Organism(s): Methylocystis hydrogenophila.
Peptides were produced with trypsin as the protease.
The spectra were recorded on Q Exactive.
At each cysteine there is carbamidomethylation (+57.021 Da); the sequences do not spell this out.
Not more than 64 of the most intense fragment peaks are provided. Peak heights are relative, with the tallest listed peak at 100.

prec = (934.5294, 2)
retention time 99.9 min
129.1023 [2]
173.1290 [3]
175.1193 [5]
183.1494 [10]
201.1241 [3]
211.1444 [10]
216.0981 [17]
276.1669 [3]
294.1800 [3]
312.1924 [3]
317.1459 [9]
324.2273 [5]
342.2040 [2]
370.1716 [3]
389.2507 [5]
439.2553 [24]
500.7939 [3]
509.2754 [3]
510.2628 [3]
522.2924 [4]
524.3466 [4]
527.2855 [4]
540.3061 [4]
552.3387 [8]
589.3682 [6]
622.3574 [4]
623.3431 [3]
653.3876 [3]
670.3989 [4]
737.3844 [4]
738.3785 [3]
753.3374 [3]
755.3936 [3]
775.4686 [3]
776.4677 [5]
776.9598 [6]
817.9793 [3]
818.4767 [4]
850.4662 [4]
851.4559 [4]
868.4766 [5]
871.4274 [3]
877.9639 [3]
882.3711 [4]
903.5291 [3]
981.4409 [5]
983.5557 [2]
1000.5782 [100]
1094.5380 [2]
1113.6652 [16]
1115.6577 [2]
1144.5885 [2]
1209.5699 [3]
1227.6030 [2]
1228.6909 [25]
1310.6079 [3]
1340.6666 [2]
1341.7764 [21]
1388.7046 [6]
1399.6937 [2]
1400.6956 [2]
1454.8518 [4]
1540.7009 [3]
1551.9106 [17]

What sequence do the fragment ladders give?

The uncharged mass of the precursor at m/z 934.5294 (2+) is 1867.044 Da.

y series from the C-terminal end, starting value H2O + H+ (19.018):
y1 175.1193: +156.1015 = R
y2 276.1669: +101.0476 = T
y3 389.2507: +113.0838 = L/I
y5 589.3682: +200.1175 = possibly L/I + S, or T + V (order not shown)
y7 775.4686: +186.1004 = possibly S + V (order not shown)
y8 903.5291: +128.0605 = Q
y9 1000.5782: +97.0491 = P
y10 1113.6652: +113.0870 = L/I
y11 1228.6909: +115.0257 = a mass that would fit D
y12 1341.7764: +113.0855 = L/I
y13 1454.8518: +113.0754 = L/I
y14 1551.9106: +97.0588 = P
Gap between the last y ion and the whole peptide (MH+): 316.14 = possibly C(+57.02) + R (order not shown)

From the N-terminus, the b series, with one proton (1.007) as its origin:
b2 216.0981: +215.0908 = possibly N + T, or Q + S (order not shown)
b3 317.1459: +101.0478 = T
b5 527.2855: +210.1396 = possibly L/I + P (order not shown)
b7 755.3936: +228.1081 = possibly D + L/I, or E + V, or M + P (order not shown)
b8 868.4766: +113.0830 = L/I

What the steps support is [gap 215.0908]TPLL[gap 115.0257]LPQ[gap 186.1004][gap 200.1175]LTR; they leave the rest open. L = Leu or Ile.

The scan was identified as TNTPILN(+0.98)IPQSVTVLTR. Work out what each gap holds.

215.0908 = TN (calculated 215.091)
115.0257 = N(+0.98) (calculated 115.027)
186.1004 = SV (calculated 186.100)
200.1175 = TV (calculated 200.116)
Calculated mass 1867.041 Da; observed 1867.044 Da.

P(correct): 0.99
Assignments: 1000.58 y9, 1228.69 y11, 439.26 int(PILN(+0.98)), 1341.78 y12, 1551.91 y14, 216.10 b2, 1113.67 y10, 183.15 int(PI-28), 211.14 int(PI), 317.15 b3, 552.34 int(PILN(+0.98)I), 589.37 y5, 175.12 y1, 324.23 int(PIL), 389.25 y3, 868.48 b8, 737.38 b7-18, 851.46 b8-17, 622.36 b6-18, 818.48 y15-17^2, 850.47 b8-18, 1454.85 y13, 527.29 b5, 817.98 y15-18^2, 173.13 int(VT-28), 294.18 int(TPI-18), 755.39 b7, 623.34 b6-17, 276.17 y2, 903.53 y8, 509.28 b5-18, 500.79 y9^2, 312.19 int(TPI), 201.12 int(VT), 775.47 y7, 342.20 int(ILN(+0.98)), 983.56 y9-17